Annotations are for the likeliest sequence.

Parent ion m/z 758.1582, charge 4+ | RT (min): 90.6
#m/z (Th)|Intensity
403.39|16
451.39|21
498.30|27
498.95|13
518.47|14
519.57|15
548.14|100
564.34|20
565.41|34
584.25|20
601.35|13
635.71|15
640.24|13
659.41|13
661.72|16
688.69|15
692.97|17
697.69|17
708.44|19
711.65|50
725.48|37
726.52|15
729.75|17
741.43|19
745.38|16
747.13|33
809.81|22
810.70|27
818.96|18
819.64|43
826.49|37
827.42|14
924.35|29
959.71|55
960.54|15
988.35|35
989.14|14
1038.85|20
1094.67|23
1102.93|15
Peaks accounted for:
y1 +K[+304.2071]	451.39
y2 +N	565.41
y3 +C[+57.0215]	725.48
y4 +T	826.49
b6^2	498.30
b7 +V	1094.67
b7^2	548.14
b10^2 +PMV	711.65
b11^2 +A	747.13
b13^2 +GS	818.96
b15^2 +PL	924.35
b17^2 +GA	988.35
b18^2 +T	1038.85
b19^2 +Q	1102.93
y3-NH3	708.44
y16-H2O^2	959.71
y3 M+1	726.52
y4 M+1	827.42
Putative peptide: [+304.2071]-QHSPIQVPMVAGSPLGATQTC[+57.0215]NK[+304.2071]
Confidence: confident
PTMs: a TMTpro tag on the N-terminus, carbamidomethylation on C21 and a TMTpro tag on K23; Elemental formula: C118[13C]14H219N33[15N]4O39S2; Error: -1.5 ppm; Explained intensity: 60%; Cleavages seen: 12 of 22; Protein: Protein BANP (BANP, Q8N9N5); Species: Homo sapiens

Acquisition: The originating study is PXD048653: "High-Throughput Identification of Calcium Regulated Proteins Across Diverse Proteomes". The specimen is from Homo sapiens. The sample: strain: HEK293T; material: cell lysate, soluble fraction after heating; treatment: thermal gradient 42-62 °C (PISA); fraction: 2. The protease here was trypsin. Recorded with CID fragmentation (instrument: Orbitrap Eclipse). MS2 resolution: low (0.5 m/z tolerance).